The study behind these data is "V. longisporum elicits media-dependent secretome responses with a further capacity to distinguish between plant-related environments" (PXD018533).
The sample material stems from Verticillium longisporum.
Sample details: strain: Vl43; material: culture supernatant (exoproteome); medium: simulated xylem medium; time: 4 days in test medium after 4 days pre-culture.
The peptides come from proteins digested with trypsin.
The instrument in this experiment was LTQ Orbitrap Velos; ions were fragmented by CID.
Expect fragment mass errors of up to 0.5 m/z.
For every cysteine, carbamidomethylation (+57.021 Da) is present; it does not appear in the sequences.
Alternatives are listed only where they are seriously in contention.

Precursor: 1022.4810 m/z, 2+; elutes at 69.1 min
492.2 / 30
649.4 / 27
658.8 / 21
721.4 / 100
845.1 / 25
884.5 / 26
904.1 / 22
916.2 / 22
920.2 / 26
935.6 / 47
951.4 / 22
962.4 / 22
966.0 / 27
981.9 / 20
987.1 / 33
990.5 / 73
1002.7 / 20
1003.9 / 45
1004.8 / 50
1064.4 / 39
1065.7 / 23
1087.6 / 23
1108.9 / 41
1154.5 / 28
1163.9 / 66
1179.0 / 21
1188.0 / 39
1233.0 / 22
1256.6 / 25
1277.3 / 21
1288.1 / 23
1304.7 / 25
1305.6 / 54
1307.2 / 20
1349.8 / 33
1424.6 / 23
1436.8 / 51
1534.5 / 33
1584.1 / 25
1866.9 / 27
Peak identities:
492.2: y4
721.4: y6 +TQ
935.6: y8 +TI
1064.4: y9 +E
1163.9: y10 +V
1349.8: y11 +W
1436.8: y12 +S
1584.1: y13 +M(+15.99)
1424.6: b12
962.4: b8-H2O
1305.6: b11-H2O
Top candidate: M(+15.99)SLIM(+15.99)SWVETITQEMGR
Confidence: 99%
Chemical formula: C86H142N22O29S3; Monoisotopic mass: 2042.9475 Da; Error: -0.0 ppm; Intensity explained: 37%; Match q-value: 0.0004; Order taken from the database: M1-I4, T10-I11, E14-R17